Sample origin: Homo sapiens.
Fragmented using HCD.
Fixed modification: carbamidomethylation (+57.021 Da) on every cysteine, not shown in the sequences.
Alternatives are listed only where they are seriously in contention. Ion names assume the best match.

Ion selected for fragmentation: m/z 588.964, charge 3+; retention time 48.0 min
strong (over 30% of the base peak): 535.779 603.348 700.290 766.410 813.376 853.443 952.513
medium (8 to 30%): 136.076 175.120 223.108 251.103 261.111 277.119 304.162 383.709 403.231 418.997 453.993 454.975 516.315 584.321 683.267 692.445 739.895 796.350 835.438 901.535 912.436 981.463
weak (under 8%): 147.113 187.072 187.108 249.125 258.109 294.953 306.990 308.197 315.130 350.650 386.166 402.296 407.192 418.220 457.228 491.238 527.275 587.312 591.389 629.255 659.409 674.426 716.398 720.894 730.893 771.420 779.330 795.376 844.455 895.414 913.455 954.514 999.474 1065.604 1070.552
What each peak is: y1 +R (175.120) | y2 +E (304.162) | y3 +V (403.231) | y4 +L (516.315) | y5 +S (603.348) | y6 +Y (766.410) | y6²⁺ (383.709) | y7 +S (853.443) | y8 +V (952.513) | y9 +L (1065.604) | b2 +AD (187.072) | b3 +A (258.109) | b4 +Q (386.166) | b6 +EN (629.255) | b7 +A (700.290) | b8 +L (813.376) | b9 +V (912.436) | b10 +S (999.474) | y7-H2O (835.438) | y7-H2O²⁺ (418.220) | b7-NH3 (683.267) | b8-NH3 (796.350) | b9-NH3 (895.414) | b10-H2O (981.463) | VS internal (187.108) | SY-CO internal (223.108) | SY internal (251.103) | DAQ internal (315.130) | Imm-Y (136.076)
Interpretation: ADAQENALVSYSLVER (confidence 99%)
Mods: none | Formula: C75H121N21O28 | Monoisotopic mass: 1763.8690 Da | Intensity explained: 68% | Precursor neutral mass: 1763.870 Da | Residues the ladder does not order: A1-D2, E5-N6